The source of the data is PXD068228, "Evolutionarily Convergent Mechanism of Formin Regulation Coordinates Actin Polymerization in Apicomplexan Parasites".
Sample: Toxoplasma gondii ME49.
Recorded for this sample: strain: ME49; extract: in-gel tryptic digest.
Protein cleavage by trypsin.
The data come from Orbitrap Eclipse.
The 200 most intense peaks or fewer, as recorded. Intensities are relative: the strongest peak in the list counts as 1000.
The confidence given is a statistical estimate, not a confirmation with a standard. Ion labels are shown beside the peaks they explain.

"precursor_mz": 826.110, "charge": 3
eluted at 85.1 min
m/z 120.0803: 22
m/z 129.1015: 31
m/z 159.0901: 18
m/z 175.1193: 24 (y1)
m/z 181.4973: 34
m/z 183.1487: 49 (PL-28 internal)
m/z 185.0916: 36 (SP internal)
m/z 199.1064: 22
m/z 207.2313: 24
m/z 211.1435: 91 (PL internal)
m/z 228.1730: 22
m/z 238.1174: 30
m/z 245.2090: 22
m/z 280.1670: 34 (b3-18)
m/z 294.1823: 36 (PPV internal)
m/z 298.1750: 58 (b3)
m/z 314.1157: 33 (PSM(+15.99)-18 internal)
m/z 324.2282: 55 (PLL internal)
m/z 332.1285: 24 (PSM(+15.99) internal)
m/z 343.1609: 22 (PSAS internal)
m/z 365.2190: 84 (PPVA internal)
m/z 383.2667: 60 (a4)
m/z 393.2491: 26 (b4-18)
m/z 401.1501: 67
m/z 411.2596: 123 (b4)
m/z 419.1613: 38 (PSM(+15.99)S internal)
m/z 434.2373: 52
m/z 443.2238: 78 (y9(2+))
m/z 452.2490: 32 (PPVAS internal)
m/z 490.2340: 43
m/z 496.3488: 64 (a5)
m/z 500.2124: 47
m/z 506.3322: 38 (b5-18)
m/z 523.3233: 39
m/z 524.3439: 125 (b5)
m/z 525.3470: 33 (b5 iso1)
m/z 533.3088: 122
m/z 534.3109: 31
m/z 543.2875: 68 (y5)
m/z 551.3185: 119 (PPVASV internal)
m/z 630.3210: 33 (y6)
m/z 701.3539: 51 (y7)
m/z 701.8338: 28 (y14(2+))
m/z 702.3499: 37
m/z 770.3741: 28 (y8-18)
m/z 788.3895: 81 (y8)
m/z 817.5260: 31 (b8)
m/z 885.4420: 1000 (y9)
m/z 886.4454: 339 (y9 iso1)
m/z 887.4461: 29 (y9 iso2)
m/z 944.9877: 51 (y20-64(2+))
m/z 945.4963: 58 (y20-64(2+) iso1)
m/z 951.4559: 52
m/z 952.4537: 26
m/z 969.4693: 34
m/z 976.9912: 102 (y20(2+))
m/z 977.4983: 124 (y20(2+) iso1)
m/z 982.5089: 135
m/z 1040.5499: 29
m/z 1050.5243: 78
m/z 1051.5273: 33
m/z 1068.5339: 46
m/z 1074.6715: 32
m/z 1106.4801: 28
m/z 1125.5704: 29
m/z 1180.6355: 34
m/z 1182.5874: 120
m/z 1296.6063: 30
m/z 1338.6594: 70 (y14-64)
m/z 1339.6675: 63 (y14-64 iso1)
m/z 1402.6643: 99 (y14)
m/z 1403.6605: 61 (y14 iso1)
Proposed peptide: LSPLLPPVASVPSM(+15.99)SVPSASPSSPR
Chance of being right: 90%
Modified residues: oxidation on M14; Elemental formula: C109H182N28O35S; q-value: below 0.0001; Protein match: Uncharacterized protein (TGME49_234230, S8EWV4); Neutral mass: 2475.308 Da; Residues whose order the peaks leave open: L1-P3, P6-V8, A9-V11, P12-V16, P21-P24